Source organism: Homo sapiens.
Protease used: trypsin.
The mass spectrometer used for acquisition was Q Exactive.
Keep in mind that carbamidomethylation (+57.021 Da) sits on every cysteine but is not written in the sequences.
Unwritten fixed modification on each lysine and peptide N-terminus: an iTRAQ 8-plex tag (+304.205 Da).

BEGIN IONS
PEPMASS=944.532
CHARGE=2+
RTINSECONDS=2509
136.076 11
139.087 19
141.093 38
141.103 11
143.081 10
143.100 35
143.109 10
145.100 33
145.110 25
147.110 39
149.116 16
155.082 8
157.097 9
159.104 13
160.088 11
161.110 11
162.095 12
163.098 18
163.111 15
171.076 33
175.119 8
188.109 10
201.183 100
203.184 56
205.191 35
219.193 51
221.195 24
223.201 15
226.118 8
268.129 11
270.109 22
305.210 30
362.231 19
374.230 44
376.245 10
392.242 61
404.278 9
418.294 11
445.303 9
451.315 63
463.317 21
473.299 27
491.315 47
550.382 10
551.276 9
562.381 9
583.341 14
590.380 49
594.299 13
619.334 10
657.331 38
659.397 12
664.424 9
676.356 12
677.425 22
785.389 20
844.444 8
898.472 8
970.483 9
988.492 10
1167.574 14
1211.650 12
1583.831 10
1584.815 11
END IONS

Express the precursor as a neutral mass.
(m/z − 1.00728) × 2 = 1887.049 Da.

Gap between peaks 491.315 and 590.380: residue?
Taking the difference yields 99.065, in agreement with valine (V), residue mass 99.068.

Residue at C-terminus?
Lysine (K)

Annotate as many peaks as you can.
* 451.315 = y1+
* 550.382 = y2+
* 664.424 = y3+
* 1211.650 = y8+
* 392.242 = b1+
* 491.315 = b2+
* 590.380 = b3+
* 473.299 = b2-H2O+
* 659.397 = b4-H2O+
* 463.317 = a2+
* 562.381 = a3+
* 305.210 = whole tag

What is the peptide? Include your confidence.
SVVSPSSFENVK
P(correct): 0.99

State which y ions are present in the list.
y1, y2, y3 and y8.

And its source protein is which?
Cell division control protein 42 homolog (CDC42, P60953), residues 83 to 94.

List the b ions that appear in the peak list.
b1, b2 and b3.